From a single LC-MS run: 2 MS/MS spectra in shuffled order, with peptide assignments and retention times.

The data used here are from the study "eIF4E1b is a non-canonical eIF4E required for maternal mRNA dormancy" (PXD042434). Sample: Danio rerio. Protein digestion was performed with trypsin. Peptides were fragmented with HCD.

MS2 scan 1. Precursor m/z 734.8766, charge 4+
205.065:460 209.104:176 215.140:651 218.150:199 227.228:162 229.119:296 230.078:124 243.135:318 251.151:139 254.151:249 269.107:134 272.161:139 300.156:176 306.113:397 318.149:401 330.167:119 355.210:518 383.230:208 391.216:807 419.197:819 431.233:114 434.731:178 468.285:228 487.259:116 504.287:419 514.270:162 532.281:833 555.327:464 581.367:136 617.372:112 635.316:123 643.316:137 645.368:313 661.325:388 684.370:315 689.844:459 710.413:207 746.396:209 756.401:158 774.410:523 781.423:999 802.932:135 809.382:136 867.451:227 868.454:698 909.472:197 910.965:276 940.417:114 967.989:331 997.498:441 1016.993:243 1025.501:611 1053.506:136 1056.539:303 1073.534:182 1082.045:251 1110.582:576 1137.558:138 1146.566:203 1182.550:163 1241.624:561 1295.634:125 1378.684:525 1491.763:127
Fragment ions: [(218.150, "y2 +AK"), (355.210, "y3 +H"), (555.327, "y5 +SL"), (684.370, "y6 +E"), (781.423, "y7 +P"), (391.216, "y7++"), (868.454, "y8 +S"), (434.731, "y8++"), (997.498, "y9 +E"), (1110.582, "y10 +L"), (1241.624, "y11 +M"), (1378.684, "y12 +H"), (689.844, "y12++"), (1491.763, "y13 +L"), (802.932, "y14++ +L"), (867.451, "y15++ +E"), (910.965, "y16++ +S"), (967.989, "y17++ +N"), (1025.501, "y18++ +D"), (1082.045, "y19++ +I"), (1146.566, "y20++ +E"), (215.140, "b2 +IT"), (272.161, "b3 +G"), (419.197, "b4 +M(ox)"), (532.281, "b5 +L"), (645.368, "b6 +L"), (774.410, "b7 +E"), (1016.993, "y18-NH3++"), (1073.534, "y19-NH3++"), (1137.558, "y20-H2O++"), (254.151, "b3-H2O"), (468.285, "b5-CH4SO"), (514.270, "b5-H2O"), (581.367, "b6-CH4SO"), (710.413, "b7-CH4SO"), (756.401, "b7-H2O"), (504.287, "a5"), (617.372, "a6"), (205.065, "int. GM(ox)"), (209.104, "int. HA"), (229.119, "int. ID"), (230.078, "int. DN"), (243.135, "int. LE"), (251.151, "int. LH"), (269.107, "int. HM"), (306.113, "int. TGM(ox)"), (318.149, "int. GM(ox)L"), (330.167, "int. SEL"), (431.233, "int. GM(ox)LL"), (635.316, "int. PESLHA")]
Candidate: ITGM(ox)LLEIDNSELLHMLESPESLHAK (confidence 0.99)
RT: 109.3 min

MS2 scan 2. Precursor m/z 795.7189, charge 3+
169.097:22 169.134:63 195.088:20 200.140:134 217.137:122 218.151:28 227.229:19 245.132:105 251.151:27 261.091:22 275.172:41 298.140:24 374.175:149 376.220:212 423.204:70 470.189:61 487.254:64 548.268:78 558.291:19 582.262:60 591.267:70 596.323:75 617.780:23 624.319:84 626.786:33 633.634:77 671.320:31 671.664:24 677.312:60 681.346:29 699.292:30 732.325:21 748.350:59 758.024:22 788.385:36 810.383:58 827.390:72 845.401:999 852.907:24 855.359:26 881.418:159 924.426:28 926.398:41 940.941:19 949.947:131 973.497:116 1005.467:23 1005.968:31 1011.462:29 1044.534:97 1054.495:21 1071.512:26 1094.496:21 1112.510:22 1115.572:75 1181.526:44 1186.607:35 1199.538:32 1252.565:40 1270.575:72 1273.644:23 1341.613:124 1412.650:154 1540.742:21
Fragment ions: [(218.151, "y2 +AK"), (275.172, "y3 +G"), (376.220, "y4 +T"), (548.268, "y6 +GD"), (677.312, "y7 +E"), (748.350, "y8 +A"), (845.401, "y9 +P"), (423.204, "y9++"), (973.497, "y10 +K"), (1044.534, "y11 +A"), (1115.572, "y12 +A"), (558.291, "y12++"), (1186.607, "y13 +A"), (1273.644, "y14 +S"), (788.385, "y18++"), (852.907, "y19++ +E"), (881.418, "y20++ +G"), (949.947, "y21++ +H"), (758.024, "y24+++ +MEL"), (245.132, "b2 +LM"), (374.175, "b3 +E"), (624.319, "b5 +LH"), (681.346, "b6 +G"), (810.383, "b7 +E"), (924.426, "b9 +GG"), (1011.462, "b10 +S"), (1112.510, "b11 +T"), (1199.538, "b12 +S"), (1270.575, "b13 +A"), (1341.613, "b14 +A"), (1412.650, "b15 +A"), (1540.742, "b16 +K"), (1005.467, "b21++"), (200.140, "y2-H2O"), (827.390, "y9-H2O"), (940.941, "y21-H2O++"), (1094.496, "b11-H2O"), (1181.526, "b12-H2O"), (591.267, "b12-H2O++"), (1252.565, "b13-H2O"), (626.786, "b13-H2O++"), (217.137, "a2"), (596.323, "a5"), (169.097, "int. PA"), (195.088, "int. HG"), (251.151, "int. LH"), (261.091, "int. ME"), (298.140, "int. PAE"), (470.189, "int. PAEGD"), (1005.968, "b21++ iso1")]
Candidate: LMELHGEGGSTSAAAKPAEGDTGAK (confidence 0.99)
RT: 33.5 min